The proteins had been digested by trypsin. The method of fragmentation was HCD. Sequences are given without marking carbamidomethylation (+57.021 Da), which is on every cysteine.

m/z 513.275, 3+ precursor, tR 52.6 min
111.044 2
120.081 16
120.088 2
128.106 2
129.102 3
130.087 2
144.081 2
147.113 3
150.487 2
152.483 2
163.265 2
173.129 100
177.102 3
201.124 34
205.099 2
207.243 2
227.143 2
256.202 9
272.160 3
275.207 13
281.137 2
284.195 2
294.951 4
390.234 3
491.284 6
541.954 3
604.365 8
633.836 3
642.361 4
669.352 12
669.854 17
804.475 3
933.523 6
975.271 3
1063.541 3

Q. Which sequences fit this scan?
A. SLAGFQ(deam)ESILTDKK
Estimated probability: 99%

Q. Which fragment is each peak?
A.
m/z 120.081: Imm-F
m/z 129.102: y(1)-H2O
m/z 130.087: y(1)-NH3
m/z 147.113: y(1)
m/z 173.129: a(2)
m/z 201.124: b(2)
m/z 272.160: b(3)
m/z 275.207: y(2)
m/z 390.234: y(3)
m/z 491.284: y(4)
m/z 604.365: y(5)
m/z 633.836: y(11)²⁺
m/z 669.352: y(12)²⁺
m/z 669.854: y(12)²⁺ M+1
m/z 804.475: y(7)
m/z 933.523: y(8)

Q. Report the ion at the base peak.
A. m/z 173.129 is a(2): the first 2 residues (SL), charge 1+, minus CO.

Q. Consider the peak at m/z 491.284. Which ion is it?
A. Assignment for m/z 491.284: y(4), i.e. the last 4 residues (TDKK), charge 1+.

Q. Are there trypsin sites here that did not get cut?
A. Count: 1. Location: after K13.

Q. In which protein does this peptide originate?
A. Conserved oligomeric Golgi complex subunit 7 (COG7, P83436), residues 509 to 522.